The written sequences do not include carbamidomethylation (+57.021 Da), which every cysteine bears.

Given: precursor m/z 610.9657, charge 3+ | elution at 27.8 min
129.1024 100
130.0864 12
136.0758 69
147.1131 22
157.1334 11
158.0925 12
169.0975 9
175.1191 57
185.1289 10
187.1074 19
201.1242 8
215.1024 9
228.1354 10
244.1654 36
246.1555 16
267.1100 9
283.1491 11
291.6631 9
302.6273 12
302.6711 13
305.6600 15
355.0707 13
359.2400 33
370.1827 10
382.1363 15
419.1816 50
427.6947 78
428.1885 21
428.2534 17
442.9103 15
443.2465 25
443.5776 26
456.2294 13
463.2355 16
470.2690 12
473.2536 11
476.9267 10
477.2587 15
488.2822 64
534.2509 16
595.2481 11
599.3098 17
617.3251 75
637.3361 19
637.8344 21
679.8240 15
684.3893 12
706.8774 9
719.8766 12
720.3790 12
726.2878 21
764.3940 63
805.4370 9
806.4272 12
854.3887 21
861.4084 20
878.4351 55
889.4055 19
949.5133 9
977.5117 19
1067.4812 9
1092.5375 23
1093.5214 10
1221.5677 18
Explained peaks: 175.12: y1, 246.16: y2, 359.24: y3, 488.28: y4, 617.33: y5, 764.39: y6, 878.44: y7, 977.51: y8, 1092.54: y9, 1221.57: y10, 679.82: y11 2+, 473.25: b4, 305.66: b5 2+, 370.18: b6 2+, 854.39: b7, 427.69: b7 2+, 534.25: b9 2+, 158.09: y1-NH3, 470.27: y4-H2O, 599.31: y5-H2O, 861.41: y7-NH3, 456.23: b4-NH3, 419.18: b7-NH3 2+, 157.13: int. LA-CO, 185.13: int. LA, 187.11: int. DV-CO, 215.10: int. DV, 267.11: int. HE, 382.14: int. HED
Assignment: KMNVHEDVNFEELAR
Confidence: 99%
Mods: none
Molecular formula: C78H123N23O26S
Theoretical neutral mass: 1829.8730 Da
Bonds covered: 11 of 14
Protein match: 26s protease regulatory subunit 6a (EmuJ_001190500, A0A068XYP6)
Protein positions: 359-373
Taxon: Echinococcus multilocularis
Neutral mass: 1829.875 Da
Stretches of unproven order: K1-V4

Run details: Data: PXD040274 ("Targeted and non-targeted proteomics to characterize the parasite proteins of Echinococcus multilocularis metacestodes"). Organism(s): Echinococcus multilocularis. Experimental condition: material: metacestode vesicle tissue; method: nanoLC C18, Q Exactive, data-dependent label-free. Proteins were proteolysed with trypsin. Fragmentation used: HCD.